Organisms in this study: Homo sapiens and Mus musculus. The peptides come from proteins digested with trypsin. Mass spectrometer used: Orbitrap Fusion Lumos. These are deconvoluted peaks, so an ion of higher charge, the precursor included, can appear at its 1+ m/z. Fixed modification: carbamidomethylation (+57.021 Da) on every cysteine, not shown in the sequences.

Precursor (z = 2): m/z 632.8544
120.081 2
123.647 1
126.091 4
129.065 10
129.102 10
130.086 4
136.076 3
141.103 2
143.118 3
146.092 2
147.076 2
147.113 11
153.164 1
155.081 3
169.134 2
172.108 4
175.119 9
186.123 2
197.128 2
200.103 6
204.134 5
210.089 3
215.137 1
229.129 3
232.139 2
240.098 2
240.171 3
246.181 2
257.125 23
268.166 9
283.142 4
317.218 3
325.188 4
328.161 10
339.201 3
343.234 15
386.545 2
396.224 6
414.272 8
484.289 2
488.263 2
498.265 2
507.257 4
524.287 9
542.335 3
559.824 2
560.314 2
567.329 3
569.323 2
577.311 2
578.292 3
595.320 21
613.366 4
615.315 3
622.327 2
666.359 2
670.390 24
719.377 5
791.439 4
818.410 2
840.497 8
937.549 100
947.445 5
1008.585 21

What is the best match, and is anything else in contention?
1. GAQAPK(+42.01)GAQAPVK (very likely)

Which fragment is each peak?
147.113 y1, 246.181 y2, 343.234 y3, 414.272 y4, 542.335 y5, 613.366 y6, 670.390 y7, 840.497 y8, 937.549 y9, 1008.585 y10, 129.065 b2, 257.125 b3, 328.161 b4, 595.320 b6, 129.102 y1-H2O, 130.086 y1-NH3, 560.314 y11-NH3(2+), 240.098 b3-NH3, 577.311 b6-H2O, 578.292 b6-NH3, 229.129 a3, 567.329 a6, 169.134 int(PV-CO), 172.108 int(AQ-CO), 197.128 int(PV), 200.103 int(AQ), 240.171 int(PK(+42.01)-CO), 268.166 int(PK(+42.01)), 325.188 int(PK(+42.01)G), 339.201 int(APK(+42.01)), 396.224 int(APK(+42.01)G), 126.091 Imm-K(ac)-NH3, 143.118 Imm-K(ac)

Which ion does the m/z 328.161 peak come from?
The ion observed at m/z 328.161 is b4. It represents the first 4 residues (GAQA), charge 1+.

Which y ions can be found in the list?
y1, y2, y3, y4, y5, y6, y7, y8, y9 and y10.